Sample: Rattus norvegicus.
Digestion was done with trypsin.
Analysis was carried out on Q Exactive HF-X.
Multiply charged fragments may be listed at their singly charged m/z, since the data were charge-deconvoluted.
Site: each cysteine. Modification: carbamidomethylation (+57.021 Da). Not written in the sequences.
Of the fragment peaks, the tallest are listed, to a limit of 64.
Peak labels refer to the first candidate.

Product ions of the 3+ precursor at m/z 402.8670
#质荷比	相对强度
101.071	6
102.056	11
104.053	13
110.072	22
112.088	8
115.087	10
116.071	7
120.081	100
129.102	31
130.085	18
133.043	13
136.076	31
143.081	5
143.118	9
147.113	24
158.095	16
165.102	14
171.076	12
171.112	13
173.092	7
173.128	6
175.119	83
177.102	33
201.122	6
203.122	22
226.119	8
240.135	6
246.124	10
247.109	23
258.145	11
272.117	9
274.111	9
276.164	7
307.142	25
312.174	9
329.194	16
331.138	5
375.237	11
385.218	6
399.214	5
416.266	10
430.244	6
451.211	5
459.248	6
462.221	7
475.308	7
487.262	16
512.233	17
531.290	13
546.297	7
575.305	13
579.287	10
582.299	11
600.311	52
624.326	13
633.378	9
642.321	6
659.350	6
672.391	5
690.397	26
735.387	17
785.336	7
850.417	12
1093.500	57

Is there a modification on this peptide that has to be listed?
No, nothing to report.

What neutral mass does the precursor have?
1205.579 Da, obtained as 3 × (m/z − 1.00728).

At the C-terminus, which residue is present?
The residue is arginine (R).

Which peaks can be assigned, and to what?
Imm-Q 101.071
Imm-E 102.056
Imm-R-NH3 112.088
Imm-F 120.081
a2 143.118
b2 171.112
y1 175.119
y4 579.287
y5 735.387
y6 850.417
y9 1093.500

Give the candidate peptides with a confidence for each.
LGGEDRFQER
ID confidence: confident, 99%

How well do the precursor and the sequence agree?
The error is +0.2 ppm, given a calculated m/z of 402.8669.

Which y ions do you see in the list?
y1, y4, y5, y6 and y9.

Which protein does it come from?
HEAT repeat-containing protein 1 (Heatr1, M0R3U0), residues 2030 to 2039.